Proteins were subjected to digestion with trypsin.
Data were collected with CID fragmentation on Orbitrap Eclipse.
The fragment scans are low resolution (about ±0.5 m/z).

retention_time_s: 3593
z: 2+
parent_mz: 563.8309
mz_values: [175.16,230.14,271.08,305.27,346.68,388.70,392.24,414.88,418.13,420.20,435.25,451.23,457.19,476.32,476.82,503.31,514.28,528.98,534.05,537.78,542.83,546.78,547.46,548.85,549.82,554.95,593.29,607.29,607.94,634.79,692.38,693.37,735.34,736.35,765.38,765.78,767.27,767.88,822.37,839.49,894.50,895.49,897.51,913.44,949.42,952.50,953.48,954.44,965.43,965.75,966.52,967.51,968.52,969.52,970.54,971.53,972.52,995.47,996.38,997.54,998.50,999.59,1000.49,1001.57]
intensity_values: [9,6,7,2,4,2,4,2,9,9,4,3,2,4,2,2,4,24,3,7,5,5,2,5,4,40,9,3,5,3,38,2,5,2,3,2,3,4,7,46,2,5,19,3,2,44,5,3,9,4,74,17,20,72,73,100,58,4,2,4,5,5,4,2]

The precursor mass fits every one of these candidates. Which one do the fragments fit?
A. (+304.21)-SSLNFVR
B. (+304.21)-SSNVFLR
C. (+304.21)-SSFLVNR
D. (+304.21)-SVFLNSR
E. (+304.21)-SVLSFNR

The peptide is (+304.21)-SSNVFLR (B). Matching the b and y ions to the spectrum gives 4 for A, 9 for B, 5 for C, 4 for D and 4 for E.

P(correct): 99%
Explained peaks: 175.16 -> y1 | 271.08 -> y2-NH3 | 392.24 -> b1 | 435.25 -> y3 | 451.23 -> a2 | 554.95 -> p-H2O 2+ | 593.29 -> b3 | 692.38 -> b4 | 693.37 -> b4 iso1 | 735.34 -> y6 | 736.35 -> y6 iso1 | 822.37 -> b5-NH3 | 839.49 -> b5 | 952.50 -> b6 | 953.48 -> b6 iso1